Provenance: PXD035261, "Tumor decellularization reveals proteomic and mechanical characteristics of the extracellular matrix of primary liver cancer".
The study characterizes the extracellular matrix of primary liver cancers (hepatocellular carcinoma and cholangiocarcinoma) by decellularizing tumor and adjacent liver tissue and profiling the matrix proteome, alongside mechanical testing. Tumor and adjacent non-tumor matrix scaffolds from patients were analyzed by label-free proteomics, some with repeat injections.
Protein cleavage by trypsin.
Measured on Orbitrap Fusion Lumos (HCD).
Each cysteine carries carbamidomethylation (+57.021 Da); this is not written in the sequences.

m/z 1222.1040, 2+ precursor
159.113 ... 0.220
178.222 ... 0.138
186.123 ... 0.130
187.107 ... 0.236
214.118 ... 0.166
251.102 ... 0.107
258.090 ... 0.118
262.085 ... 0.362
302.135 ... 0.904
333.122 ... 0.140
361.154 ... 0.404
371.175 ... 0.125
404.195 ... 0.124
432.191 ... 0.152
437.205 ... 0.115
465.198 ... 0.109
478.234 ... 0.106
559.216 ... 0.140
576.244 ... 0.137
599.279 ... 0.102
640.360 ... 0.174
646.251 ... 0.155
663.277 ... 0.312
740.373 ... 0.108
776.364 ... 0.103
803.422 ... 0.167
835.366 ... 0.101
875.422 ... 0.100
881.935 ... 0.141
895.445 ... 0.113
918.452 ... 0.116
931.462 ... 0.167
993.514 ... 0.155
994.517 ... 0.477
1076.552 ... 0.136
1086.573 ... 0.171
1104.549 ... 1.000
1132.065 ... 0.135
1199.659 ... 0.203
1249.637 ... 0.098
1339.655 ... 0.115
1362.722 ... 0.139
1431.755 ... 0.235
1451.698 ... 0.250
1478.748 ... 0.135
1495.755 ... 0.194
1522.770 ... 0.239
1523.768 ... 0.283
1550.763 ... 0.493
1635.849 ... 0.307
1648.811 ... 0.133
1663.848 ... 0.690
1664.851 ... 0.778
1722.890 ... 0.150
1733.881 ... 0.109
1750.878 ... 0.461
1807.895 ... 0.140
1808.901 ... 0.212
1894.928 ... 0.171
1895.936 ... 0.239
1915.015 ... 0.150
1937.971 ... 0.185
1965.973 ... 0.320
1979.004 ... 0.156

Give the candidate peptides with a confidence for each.
SVDYPCLLRPSYVLSGSAM(ox)NVV
Conf.: firm

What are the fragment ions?
| m/z | ion |
|---|---|
| 159.113 | a(2) |
| 186.123 | int NV-28 |
| 187.107 | b(2) |
| 214.118 | int NV |
| 251.102 | int SY |
| 258.090 | int PC |
| 262.085 | int M(ox)N |
| 302.135 | b(3) |
| 333.122 | int AM(ox)N |
| 361.154 | int M(ox)NV |
| 371.175 | int PCL |
| 432.191 | int AM(ox)NV |
| 437.205 | a(4) |
| 465.198 | b(4) |
| 478.234 | y(4) |
| 640.360 | int PCLLR |
| 835.366 | b(7) |
| 875.422 | y(9)-18 |
| 895.445 | b(16)-18(2+) |
| 1076.552 | a(9) |
| 1104.549 | b(9) |
| 1339.655 | y(13) |
| 1431.755 | y(14)-64 |
| 1451.698 | b(12) |
| 1495.755 | y(14) |
| 1522.770 | a(13) |
| 1523.768 | a(13) M+1 |
| 1550.763 | b(13) |
| 1635.849 | a(14) |
| 1663.848 | b(14) |
| 1664.851 | b(14) M+1 |
| 1722.890 | a(15) |
| 1750.878 | b(15) |
| 1807.895 | b(16) |
| 1808.901 | b(16) M+1 |
| 1894.928 | b(17) |
| 1895.936 | b(17) M+1 |
| 1915.015 | y(18)-64 |
| 1937.971 | a(18) |
| 1965.973 | b(18) |
| 1979.004 | y(18) |

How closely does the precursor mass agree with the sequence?
Error +0.5 ppm vs. calculated m/z 1222.1034.

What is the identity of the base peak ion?
The peak at m/z 1104.549 belongs to b(9), i.e. the first 9 residues (SVDYPCLLR), charge 1+.